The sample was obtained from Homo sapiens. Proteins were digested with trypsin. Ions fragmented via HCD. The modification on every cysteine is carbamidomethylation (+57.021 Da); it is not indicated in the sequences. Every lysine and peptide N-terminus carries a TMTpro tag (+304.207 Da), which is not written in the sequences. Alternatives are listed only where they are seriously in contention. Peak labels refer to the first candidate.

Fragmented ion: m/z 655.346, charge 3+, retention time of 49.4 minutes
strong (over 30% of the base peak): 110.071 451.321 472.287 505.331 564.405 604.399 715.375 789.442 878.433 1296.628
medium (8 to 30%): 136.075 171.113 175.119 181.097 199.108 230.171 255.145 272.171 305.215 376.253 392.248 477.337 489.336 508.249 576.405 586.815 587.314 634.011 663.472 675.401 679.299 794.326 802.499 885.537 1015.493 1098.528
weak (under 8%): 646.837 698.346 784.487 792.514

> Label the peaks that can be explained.
y_1 (175.119), y_2 (272.171), y_4 (472.287), y_5 (587.314), y_6 (715.375), y_7 (878.433), y_8 (1015.493), y_8 2+ (508.249), b_1 (392.248), b_2 (505.331), b_3 (604.399), b_5 (802.499), y_2-NH3 (255.145), y_6-NH3 (698.346), y_9-CH4SO (1098.528), y_11-CH4SO (1296.628), b_5-H2O (784.487), b_6-CH4SO (885.537), a_2 (477.337), a_3 (576.405), precursor-CH4SO 3+ (634.011), internal PT-CO (171.113), internal PT-H2O (181.097), internal PT (199.108), imm H (110.071), imm Y (136.075), tag ion (305.215)

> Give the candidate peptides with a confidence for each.
SIVPTM[+15.9949]HYQDSLPR
Confidence: 99%

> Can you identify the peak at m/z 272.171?
m/z 272.171: y_2, the last 2 residues (PR), charge 1+.